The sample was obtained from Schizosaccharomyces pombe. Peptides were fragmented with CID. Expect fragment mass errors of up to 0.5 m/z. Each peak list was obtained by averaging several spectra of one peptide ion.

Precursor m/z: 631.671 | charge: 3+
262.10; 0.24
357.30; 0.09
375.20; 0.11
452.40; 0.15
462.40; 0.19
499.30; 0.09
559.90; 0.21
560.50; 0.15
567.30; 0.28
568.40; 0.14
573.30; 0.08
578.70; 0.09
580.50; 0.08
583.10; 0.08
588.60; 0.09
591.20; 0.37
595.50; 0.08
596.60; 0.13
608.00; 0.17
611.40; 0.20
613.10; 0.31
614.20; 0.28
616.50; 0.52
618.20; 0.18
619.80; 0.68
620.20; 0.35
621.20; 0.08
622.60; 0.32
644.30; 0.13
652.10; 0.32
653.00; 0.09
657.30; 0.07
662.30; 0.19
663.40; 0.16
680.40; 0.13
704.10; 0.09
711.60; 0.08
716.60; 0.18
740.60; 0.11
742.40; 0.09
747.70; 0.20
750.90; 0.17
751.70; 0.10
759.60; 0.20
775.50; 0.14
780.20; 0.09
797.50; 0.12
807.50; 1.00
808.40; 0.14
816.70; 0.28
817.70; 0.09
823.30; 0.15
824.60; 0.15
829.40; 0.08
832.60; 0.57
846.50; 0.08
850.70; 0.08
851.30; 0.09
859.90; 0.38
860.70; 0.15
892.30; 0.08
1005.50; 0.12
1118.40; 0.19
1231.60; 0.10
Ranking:
* M(+15.99)LSSTENLLLIAESLSR (firm)
Mods: oxidation on M1; Molecular formula: C80H141N21O29S; Monoisotopic mass: 1891.9925 Da; Matched intensity: 41%; Bonds covered: 9 of 16; Source protein: Uncharacterized protein C106.19 (SPBC106.19, Q10340); Residues: 319-335; Order not fixed by the main ion series: M1-L8
Marked peaks:
262.10; 0.24 y2
357.30; 0.09 ?
375.20; 0.11 y3
452.40; 0.15 ?
462.40; 0.19 y4
499.30; 0.09 ?
559.90; 0.21 b10^2
560.50; 0.15 ?
567.30; 0.28 ?
568.40; 0.14 ?
573.30; 0.08 y5-H2O
578.70; 0.09 ?
580.50; 0.08 ?
583.10; 0.08 ?
588.60; 0.09 ?
591.20; 0.37 y5
595.50; 0.08 ?
596.60; 0.13 ?
608.00; 0.17 ?
611.40; 0.20 ?
613.10; 0.31 ?
614.20; 0.28 ?
616.50; 0.52 b11^2
618.20; 0.18 ?
619.80; 0.68 ?
620.20; 0.35 ?
621.20; 0.08 ?
622.60; 0.32 ?
644.30; 0.13 y6-H2O
652.10; 0.32 b12^2
653.00; 0.09 ?
657.30; 0.07 ?
662.30; 0.19 y6
663.40; 0.16 ?
680.40; 0.13 ?
704.10; 0.09 ?
711.60; 0.08 ?
716.60; 0.18 b13^2
740.60; 0.11 ?
742.40; 0.09 ?
747.70; 0.20 ?
750.90; 0.17 b14-H2O^2
751.70; 0.10 ?
759.60; 0.20 ?
775.50; 0.14 y7
780.20; 0.09 ?
797.50; 0.12 ?
807.50; 1.00 b15-H2O^2
808.40; 0.14 ?
816.70; 0.28 b15^2 or y15^2
817.70; 0.09 ?
823.30; 0.15 ?
824.60; 0.15 ?
829.40; 0.08 ?
832.60; 0.57 ?
846.50; 0.08 ?
850.70; 0.08 ?
851.30; 0.09 ?
859.90; 0.38 b16^2
860.70; 0.15 ?
892.30; 0.08 b8
1005.50; 0.12 b9
1118.40; 0.19 b10
1231.60; 0.10 b11